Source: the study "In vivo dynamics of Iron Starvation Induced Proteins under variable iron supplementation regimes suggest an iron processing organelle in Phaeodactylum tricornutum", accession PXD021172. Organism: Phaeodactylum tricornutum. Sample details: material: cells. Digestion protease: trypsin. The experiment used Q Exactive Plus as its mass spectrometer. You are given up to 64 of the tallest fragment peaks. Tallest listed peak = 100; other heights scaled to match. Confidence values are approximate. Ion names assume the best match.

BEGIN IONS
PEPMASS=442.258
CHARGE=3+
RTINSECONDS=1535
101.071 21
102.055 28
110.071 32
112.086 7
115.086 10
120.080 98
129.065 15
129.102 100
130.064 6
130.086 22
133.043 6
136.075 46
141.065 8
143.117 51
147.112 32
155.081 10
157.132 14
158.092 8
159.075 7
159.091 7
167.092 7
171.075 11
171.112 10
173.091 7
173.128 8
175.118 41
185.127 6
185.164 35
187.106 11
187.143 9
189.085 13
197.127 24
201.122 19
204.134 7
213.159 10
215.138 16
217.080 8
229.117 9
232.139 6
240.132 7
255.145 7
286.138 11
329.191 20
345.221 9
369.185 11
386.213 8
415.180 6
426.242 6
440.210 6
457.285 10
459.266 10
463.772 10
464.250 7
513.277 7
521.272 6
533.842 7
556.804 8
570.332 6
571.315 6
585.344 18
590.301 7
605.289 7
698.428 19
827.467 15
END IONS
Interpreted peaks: 175.118 (y1 +R) | 457.285 (y3 +K[+57.0215]P) | 585.344 (y4 +Q) | 698.428 (y5 +I) | 827.467 (y6 +E) | 463.772 (y7++ +V) | 556.804 (y9++ +AD) | 213.159 (b2 +VL) | 158.092 (y1-NH3) | 255.145 (y2-NH3) | 185.164 (a2) | 101.071 (immonium Q) | 102.055 (immonium E) | 112.086 (immonium R-NH3)
Call: VLADVEIQK[+57.0215]PR
How sure: 60%
Other candidates: -
Observed mass: 1323.752 Da